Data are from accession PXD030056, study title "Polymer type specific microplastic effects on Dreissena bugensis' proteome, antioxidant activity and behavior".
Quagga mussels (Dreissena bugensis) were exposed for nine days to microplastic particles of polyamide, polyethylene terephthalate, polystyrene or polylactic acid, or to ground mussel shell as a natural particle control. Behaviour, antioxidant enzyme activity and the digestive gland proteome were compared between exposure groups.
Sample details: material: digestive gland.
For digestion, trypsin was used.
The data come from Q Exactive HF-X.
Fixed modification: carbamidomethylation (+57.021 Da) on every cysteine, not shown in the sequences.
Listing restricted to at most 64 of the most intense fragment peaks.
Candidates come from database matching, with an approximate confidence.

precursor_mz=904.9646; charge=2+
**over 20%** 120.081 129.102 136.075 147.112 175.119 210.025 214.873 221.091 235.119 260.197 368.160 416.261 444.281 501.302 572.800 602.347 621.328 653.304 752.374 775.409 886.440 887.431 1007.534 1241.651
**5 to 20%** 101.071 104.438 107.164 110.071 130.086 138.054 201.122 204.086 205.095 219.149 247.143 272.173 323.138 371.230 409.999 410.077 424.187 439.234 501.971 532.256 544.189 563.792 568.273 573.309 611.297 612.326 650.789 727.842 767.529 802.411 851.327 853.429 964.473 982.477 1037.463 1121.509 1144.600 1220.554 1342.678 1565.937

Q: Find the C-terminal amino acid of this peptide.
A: Lysine (K)

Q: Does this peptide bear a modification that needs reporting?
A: No modification to report.

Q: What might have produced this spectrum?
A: YGFVTPHTSMVVTELK (99%)

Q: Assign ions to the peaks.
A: 110.071: H immonium; 120.081: F immonium; 129.102: y(1)-H2O; 130.086: y(1)-NH3; 136.075: Y immonium; 147.112: y(1); 201.122: int VT; 205.095: int GF; 219.149: int FV-CO; 221.091: b(2); 235.119: int PH; 247.143: int FV; 260.197: y(2); 368.160: b(3); 371.230: y(3)-H2O; 563.792: y(10)-H2O²⁺; 568.273: b(5); 572.800: y(10)²⁺; 612.326: y(11)-H2O²⁺; 621.328: y(11)²⁺; 653.304: int PHTSMV; 1007.534: y(9); 1121.509: b(10); 1144.600: y(10); 1220.554: b(11); 1241.651: y(11); 1342.678: y(12)

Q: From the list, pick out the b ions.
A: b2, b3, b5, b10 and b11.

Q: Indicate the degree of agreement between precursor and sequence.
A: m/z calculated: 904.9662. Resulting error: -1.8 ppm.